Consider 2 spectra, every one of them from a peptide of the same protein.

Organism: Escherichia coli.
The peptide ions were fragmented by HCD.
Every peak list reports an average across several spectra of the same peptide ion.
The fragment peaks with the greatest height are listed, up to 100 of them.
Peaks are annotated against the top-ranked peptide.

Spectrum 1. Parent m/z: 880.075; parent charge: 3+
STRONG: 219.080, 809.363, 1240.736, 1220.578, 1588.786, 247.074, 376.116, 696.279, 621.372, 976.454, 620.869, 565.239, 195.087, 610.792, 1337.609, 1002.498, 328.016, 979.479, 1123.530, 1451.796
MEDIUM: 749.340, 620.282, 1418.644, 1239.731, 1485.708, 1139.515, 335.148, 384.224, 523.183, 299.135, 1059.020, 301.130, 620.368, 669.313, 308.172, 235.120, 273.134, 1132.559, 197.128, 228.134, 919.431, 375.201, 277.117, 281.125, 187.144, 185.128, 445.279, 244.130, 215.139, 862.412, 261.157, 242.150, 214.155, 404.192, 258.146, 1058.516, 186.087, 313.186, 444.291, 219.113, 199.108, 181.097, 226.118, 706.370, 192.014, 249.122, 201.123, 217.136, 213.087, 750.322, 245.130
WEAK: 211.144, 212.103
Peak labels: 335.148 y_3 +GCR, 565.239 y_5 +TE, 696.279 y_6 +M, 809.363 y_7 +L, 979.479 y_9 +GI, 1123.530 y_11 +GS, 1220.578 y_12 +P, 610.792 y_12^2+, 1588.786 y_16, 1058.516 y_20^2+, 247.074 b_2 +DM, 376.116 b_3 +E, 523.183 b_4 +F, 750.322 b_6 +VQ, 1418.644 b_12, 749.340 b_13-H2O^2+, 219.080 a_2, 181.097 internal PT-H2O, 199.108 internal PT, 211.144 internal LP, 217.136 internal LM-CO, 228.134 internal VQ, 235.120 internal HP, 245.130 internal LM, 249.122 internal EF-CO, 258.146 internal SGI, 273.134 internal YH-CO, 277.117 internal EF, 299.135 internal PGSG, 301.130 internal YH, 375.201 internal FVQ, 1059.020 y_20^2+ isotope
Possible identities:
1. DMEFVQYHPTGLPGSGILMTEGCR (prob. 0.99)

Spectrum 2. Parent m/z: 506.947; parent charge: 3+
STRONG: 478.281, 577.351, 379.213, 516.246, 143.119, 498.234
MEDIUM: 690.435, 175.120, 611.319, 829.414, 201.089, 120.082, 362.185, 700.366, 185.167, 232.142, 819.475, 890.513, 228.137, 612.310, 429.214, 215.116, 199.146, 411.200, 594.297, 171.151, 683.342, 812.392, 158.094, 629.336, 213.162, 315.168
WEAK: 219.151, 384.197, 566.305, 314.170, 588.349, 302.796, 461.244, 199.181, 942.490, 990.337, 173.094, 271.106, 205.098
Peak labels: 175.120 y_1 +R, 232.142 y_2 +G, 379.213 y_3 +F, 478.281 y_4 +V, 577.351 y_5 +V, 690.435 y_6 +L, 819.475 y_7 +E, 890.513 y_8 +A, 228.137 b_2 +(cam)-LG, 315.168 b_3 +S, 429.214 b_4 +N, 516.246 b_5 +S, 629.336 b_6 +L, 700.366 b_7 +A, 829.414 b_8 +E, 942.490 b_9 +L, 158.094 y_1-NH3, 215.116 y_2-NH3, 362.185 y_3-NH3, 411.200 b_4-H2O, 498.234 b_5-H2O, 611.319 b_6-H2O, 612.310 b_6-NH3, 683.342 b_7-NH3, 812.392 b_8-NH3, 143.119 a_1, 171.151 internal VV-CO, 173.094 internal AE-CO, 185.167 internal LV-CO, 199.146 internal VV, 201.089 internal AE, 205.098 internal FG, 213.162 internal LV, 314.170 internal LAE, 120.082 imm F
Possible identities:
1. (cam)-LGSNSLAELVVFGR (prob. 0.99)

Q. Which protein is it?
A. Fumarate reductase flavoprotein subunit (frdA, P00363).

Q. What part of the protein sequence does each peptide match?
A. DMEFVQYHPTGLPGSGILMTEGCR (226-249), LGSNSLAELVVFGR (392-405).

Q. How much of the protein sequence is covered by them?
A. Coverage by residue: 38 of 602 (6%).